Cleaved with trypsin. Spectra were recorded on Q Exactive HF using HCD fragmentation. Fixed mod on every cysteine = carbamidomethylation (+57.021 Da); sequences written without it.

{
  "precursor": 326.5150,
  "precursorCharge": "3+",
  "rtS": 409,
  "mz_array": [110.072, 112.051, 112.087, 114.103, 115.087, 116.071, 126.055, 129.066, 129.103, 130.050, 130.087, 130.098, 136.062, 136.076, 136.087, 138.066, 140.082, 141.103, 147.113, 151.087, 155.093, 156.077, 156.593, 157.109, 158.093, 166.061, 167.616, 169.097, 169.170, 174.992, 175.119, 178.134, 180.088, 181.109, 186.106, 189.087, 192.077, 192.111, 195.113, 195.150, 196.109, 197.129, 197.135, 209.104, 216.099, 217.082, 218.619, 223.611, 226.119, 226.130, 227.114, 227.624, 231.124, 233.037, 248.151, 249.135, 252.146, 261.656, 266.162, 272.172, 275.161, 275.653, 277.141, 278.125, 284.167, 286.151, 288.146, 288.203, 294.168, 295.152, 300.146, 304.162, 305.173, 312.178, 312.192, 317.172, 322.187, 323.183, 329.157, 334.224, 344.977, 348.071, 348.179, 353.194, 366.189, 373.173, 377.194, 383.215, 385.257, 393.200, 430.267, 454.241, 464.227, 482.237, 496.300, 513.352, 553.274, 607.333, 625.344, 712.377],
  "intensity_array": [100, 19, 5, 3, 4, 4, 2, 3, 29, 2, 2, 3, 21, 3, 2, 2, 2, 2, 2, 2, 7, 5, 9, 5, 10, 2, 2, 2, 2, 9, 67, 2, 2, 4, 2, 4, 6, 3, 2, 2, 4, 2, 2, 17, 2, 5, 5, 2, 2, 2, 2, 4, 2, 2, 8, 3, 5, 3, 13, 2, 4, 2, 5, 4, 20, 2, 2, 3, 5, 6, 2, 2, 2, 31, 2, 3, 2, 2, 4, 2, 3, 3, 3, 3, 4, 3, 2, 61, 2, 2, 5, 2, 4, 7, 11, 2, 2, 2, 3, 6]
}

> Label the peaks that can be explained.
y1+	175.119
y2+	312.178
y2++	156.593
y3+	383.215
y3++	192.111
y4+	496.300
y5+	625.344
y6+	712.377
b2+	266.162
b3+	353.194
b4+	482.237
y1-H2O+	157.109
y1-NH3+	158.093
y2-H2O+	294.168
y2-NH3+	295.152
y3-NH3+	366.189
y5-H2O+	607.333
y6-NH3++	348.179
b2-H2O+	248.151
b2-NH3+	249.135
b4-H2O+	464.227
a4+	454.241
internal AH-CO	181.109
internal SE-CO	189.087
internal AH	209.104
internal SE	217.082
internal IAH	322.187
imm(H)	110.072
imm(R-NH3)	112.087

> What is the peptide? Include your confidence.
HKSEIAHR
Estimated confidence: 0.98